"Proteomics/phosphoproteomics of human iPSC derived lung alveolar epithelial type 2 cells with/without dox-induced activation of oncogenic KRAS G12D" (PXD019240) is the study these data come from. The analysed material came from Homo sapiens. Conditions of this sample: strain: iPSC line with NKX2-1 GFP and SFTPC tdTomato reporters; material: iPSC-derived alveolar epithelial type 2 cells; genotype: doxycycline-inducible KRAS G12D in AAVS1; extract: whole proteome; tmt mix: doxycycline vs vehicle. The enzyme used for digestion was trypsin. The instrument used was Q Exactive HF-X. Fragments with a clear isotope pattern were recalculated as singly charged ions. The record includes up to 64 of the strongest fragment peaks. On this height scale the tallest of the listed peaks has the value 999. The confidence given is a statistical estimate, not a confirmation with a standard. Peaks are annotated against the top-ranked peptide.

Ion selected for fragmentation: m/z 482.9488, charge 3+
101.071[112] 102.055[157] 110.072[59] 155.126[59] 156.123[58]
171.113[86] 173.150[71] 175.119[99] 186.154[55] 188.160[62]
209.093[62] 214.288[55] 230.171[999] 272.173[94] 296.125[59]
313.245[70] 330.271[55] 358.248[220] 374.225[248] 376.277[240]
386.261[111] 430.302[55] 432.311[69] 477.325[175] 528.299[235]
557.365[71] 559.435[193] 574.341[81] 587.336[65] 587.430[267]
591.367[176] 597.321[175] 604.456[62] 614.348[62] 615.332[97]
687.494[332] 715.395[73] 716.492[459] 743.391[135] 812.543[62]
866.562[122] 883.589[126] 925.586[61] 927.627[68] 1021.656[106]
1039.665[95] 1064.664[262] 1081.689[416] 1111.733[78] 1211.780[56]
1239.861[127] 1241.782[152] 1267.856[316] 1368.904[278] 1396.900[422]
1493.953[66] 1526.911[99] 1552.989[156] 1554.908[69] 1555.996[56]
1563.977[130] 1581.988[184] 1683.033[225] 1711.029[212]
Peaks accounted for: 376.277: y1 +K[TMT6plex] | 477.325: y2 +T | 591.367: y3 +N | 374.225: b2 +[TMT6plex]-SG | 528.299: b4 +PG | 615.332: b5 +S | 743.391: b6 +Q | 574.341: y3-NH3 | 597.321: b5-H2O | 587.336: a5 | 715.395: a6 | 101.071: imm Q | 230.171: tag ion
Proposed peptide: [TMT6plex]-SGPGSQLNTK[TMT6plex] - 99%
Modified residues: a TMT 6/10/11-plex tag on the N-terminus and a TMT 6/10/11-plex tag on K10 | Precursor error: +0.1 ppm | Intensity explained: 29% | Cleavages seen: 7 of 9 | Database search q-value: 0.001 | Source protein: Intersectin-1 (ITSN1, Q15811) | Protein's organism: Homo sapiens | Order not fixed by the main ion series: S1-G2, P3-G4